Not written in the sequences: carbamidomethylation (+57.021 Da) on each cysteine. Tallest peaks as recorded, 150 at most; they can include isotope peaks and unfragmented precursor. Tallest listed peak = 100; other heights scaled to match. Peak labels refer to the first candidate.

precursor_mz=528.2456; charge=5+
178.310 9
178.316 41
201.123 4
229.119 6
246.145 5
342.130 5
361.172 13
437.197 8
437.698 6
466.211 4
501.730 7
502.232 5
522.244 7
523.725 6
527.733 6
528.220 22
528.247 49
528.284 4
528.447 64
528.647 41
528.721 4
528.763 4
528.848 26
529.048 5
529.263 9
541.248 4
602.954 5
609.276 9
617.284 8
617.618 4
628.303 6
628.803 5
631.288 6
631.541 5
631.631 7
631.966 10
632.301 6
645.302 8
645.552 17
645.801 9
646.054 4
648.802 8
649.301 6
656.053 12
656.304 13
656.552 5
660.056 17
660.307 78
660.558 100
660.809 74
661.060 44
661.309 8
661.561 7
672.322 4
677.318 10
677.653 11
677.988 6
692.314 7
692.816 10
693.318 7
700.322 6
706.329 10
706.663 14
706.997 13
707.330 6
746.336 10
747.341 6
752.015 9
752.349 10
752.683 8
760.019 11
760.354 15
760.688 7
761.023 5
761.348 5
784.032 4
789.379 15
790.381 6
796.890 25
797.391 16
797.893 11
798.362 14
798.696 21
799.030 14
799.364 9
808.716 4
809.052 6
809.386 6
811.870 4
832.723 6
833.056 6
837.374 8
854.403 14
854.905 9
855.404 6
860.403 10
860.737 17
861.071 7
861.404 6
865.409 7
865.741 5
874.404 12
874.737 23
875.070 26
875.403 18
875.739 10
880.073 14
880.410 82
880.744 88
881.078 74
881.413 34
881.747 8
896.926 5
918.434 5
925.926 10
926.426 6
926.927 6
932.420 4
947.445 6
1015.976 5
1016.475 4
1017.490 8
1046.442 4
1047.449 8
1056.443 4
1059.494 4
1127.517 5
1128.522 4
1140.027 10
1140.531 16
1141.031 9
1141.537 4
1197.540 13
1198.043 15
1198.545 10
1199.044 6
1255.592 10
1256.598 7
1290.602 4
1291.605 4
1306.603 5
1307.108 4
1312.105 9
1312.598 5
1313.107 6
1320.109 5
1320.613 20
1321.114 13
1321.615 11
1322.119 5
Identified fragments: [(1312.598, "y12"), (700.322, "y13²⁺"), (522.244, "z5"), (609.276, "z6"), (746.336, "z7"), (466.211, "z9²⁺"), (1046.442, "z10"), (523.725, "z10²⁺"), (692.314, "z13²⁺"), (541.248, "z15³⁺"), (617.284, "z17³⁺"), (760.019, "z20³⁺"), (798.362, "z21³⁺"), (229.119, "b2"), (784.032, "b20³⁺"), (246.145, "c2"), (361.172, "c3"), (789.379, "c6"), (1017.490, "c8"), (1255.592, "c10"), (628.303, "c10²⁺"), (796.890, "c13²⁺"), (854.403, "c14²⁺"), (918.434, "c15²⁺"), (631.631, "c16³⁺"), (677.318, "c17³⁺"), (706.329, "c18³⁺"), (1127.517, "c19²⁺"), (752.015, "c19³⁺"), (808.716, "c21³⁺"), (747.341, "z7+H"), (932.420, "z9+H"), (1047.449, "z10+H"), (201.123, "a2"), (528.247, "parent⁵⁺"), (660.056, "parent⁴⁺"), (528.447, "parent⁵⁺ iso1"), (528.647, "parent⁵⁺ iso2"), (528.848, "parent⁵⁺ iso3"), (617.618, "z17³⁺ iso1"), (628.803, "c10²⁺ iso1"), (631.966, "c16³⁺ iso1"), (632.301, "c16³⁺ iso2"), (677.653, "c17³⁺ iso1"), (677.988, "c17³⁺ iso2"), (692.816, "z13²⁺ iso1"), (693.318, "z13²⁺ iso2"), (706.663, "c18³⁺ iso1"), (706.997, "c18³⁺ iso2"), (707.330, "c18³⁺ iso3"), (752.349, "c19³⁺ iso1"), (752.683, "c19³⁺ iso2"), (760.354, "z20³⁺ iso1"), (760.688, "z20³⁺ iso2"), (761.023, "z20³⁺ iso3"), (790.381, "c6 iso1"), (797.391, "c13²⁺ iso1"), (797.893, "c13²⁺ iso2"), (798.696, "z21³⁺ iso1"), (799.030, "z21³⁺ iso2"), (799.364, "z21³⁺ iso3"), (809.052, "c21³⁺ iso1"), (809.386, "c21³⁺ iso2"), (854.905, "c14²⁺ iso1"), (855.404, "c14²⁺ iso2"), (1256.598, "c10 iso1")]
Likeliest peptide: LDDLWEDITHSLHDQGHSHLGDP, very high, 99%
PTMs: none
Calculated mass: 2636.1892 Da
Precursor mass error: +0.9 ppm
Cleavages seen: 15 of 22
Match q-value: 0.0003
Neutral mass: 2636.192 Da
Residues whose order the peaks leave open: L1-D2, L4-E6, D7-I8, T9-H10, L12-H13, D22-P23

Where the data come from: This one is from Homo sapiens. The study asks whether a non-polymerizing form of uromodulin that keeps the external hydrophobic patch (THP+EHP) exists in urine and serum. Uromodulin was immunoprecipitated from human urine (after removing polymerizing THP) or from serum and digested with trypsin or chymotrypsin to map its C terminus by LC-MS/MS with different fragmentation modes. The sample: method: Orbitrap Fusion Lumos, trypsin digest, EThcD. Enzyme used for proteolysis: trypsin. Spectra were acquired by EThcD fragmentation.